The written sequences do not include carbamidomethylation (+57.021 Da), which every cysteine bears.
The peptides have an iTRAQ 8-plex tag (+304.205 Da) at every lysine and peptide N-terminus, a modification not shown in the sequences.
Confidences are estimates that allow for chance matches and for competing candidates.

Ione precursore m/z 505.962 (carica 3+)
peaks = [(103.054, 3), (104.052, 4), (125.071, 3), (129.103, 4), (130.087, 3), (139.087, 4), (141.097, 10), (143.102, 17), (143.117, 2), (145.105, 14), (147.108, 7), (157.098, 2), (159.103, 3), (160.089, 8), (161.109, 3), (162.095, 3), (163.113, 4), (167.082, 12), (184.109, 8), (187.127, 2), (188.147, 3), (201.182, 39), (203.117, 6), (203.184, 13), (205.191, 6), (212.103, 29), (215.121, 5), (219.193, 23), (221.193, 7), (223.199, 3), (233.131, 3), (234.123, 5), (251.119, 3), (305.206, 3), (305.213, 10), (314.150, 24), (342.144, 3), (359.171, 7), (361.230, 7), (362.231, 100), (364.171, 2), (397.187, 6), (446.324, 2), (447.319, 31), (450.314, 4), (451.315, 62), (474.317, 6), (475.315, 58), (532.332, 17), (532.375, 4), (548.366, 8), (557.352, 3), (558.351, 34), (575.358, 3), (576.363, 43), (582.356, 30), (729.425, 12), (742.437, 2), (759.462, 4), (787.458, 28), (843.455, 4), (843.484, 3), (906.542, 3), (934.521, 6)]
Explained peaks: [(104.052, "imm. M"), (184.109, "internal PN-CO"), (212.103, "internal PN"), (305.213, "tag ion"), (359.171, "internal PNF"), (362.231, "b1"), (447.319, "a2"), (451.315, "y1"), (475.315, "b2"), (548.366, "a3"), (558.351, "b3-H2O"), (576.363, "b3"), (582.356, "y2"), (729.425, "y3"), (759.462, "a5"), (787.458, "b5"), (934.521, "b6")]
Peptide call: GITPNFMK
Conf.: 99%
Modified residues: only the fixed ones
Molecular formula: C55[13C]14H114N16[15N]2O17S
Taxon: Mus musculus
Observed mass: 1514.864 Da

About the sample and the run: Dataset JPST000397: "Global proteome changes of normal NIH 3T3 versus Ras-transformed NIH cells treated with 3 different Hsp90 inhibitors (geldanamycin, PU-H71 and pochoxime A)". The specimen is from Mus musculus. Sample conditions: material: cultured fibroblast cells; time: 24 h treatment; medium: DMEM with 10% fetal bovine serum; mixed in run: normal NIH-3T3 and Ras-transformed NIH-3T3 cells treated with vehicle (DMSO), geldanamycin, PU-H71 or pochoxime A. Digested with trypsin. Run on TripleTOF 5600.